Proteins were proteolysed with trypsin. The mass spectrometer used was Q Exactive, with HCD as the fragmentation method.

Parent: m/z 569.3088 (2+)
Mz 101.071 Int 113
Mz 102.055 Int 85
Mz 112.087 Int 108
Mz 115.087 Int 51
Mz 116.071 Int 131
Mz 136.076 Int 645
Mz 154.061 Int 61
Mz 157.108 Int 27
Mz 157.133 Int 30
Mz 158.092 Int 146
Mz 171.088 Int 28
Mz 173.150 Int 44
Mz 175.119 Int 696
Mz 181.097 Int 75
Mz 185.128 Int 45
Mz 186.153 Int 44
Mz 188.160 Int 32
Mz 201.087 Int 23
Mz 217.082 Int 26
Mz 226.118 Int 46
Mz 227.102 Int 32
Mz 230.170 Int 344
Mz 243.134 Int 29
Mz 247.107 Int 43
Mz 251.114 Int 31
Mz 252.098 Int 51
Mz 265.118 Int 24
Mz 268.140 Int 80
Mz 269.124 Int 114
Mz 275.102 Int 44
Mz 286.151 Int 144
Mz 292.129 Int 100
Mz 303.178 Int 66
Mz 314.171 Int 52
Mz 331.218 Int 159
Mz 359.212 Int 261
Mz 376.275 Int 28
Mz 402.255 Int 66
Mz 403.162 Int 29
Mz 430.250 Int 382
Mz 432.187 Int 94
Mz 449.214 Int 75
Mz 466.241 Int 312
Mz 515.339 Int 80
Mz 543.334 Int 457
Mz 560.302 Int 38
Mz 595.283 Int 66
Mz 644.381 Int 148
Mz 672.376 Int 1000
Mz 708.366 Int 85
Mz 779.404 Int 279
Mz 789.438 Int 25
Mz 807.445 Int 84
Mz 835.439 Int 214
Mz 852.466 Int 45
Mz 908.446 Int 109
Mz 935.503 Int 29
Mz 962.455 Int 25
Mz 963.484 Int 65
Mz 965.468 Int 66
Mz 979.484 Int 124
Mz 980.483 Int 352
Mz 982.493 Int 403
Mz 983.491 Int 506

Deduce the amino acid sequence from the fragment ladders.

A neutral mass of 1136.603 Da follows from the precursor at m/z 569.3088 with charge 2+.

y series | from C-terminus | start H2O + H+ (19.018):
y1 175.119: +156.101 = R
y2 303.178: +128.059 = Q
y3 466.241: +163.063 = Y
y4 595.283: +129.042 = E
y5 708.366: +113.083 = L/I
y6 779.404: +71.038 = A
Subtract the last y ion from the whole peptide (MH+): 358.21 = E with the terminal +229.16

b series | from N-terminus | start H+ (1.007):
b1 359.212: +358.205 = E with the terminal +229.16
b2 430.250: +71.038 = A
b3 543.334: +113.084 = L/I
b4 672.376: +129.042 = E
b5 835.439: +163.063 = Y
Step from the final b ion to the whole peptide (MH+ - H2O): 284.16 = a gap (could be Q + R, in either order)

Answer: the peptide is (tmt)-EALEYQR, with calculated mass 1136.603 Da. The ladders do not distinguish L from I.

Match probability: 99%
Ions assigned: 175.119 -> y1, 303.178 -> y2, 466.241 -> y3, 595.283 -> y4, 708.366 -> y5, 779.404 -> y6, 359.212 -> b1, 430.250 -> b2, 543.334 -> b3, 672.376 -> b4, 835.439 -> b5, 157.108 -> y1-H2O, 158.092 -> y1-NH3, 286.151 -> y2-NH3, 449.214 -> y3-NH3, 331.218 -> a1, 402.255 -> a2, 515.339 -> a3, 644.381 -> a4, 807.445 -> a5, 560.302 -> p-H2O^2+, 157.133 -> int(AL-CO), 185.128 -> int(AL), 243.134 -> int(LE), 292.129 -> int(YQ), 314.171 -> int(ALE), 101.071 -> Q immonium, 102.055 -> E immonium, 112.087 -> R-NH3 immonium, 136.076 -> Y immonium, 230.170 -> cleaved tag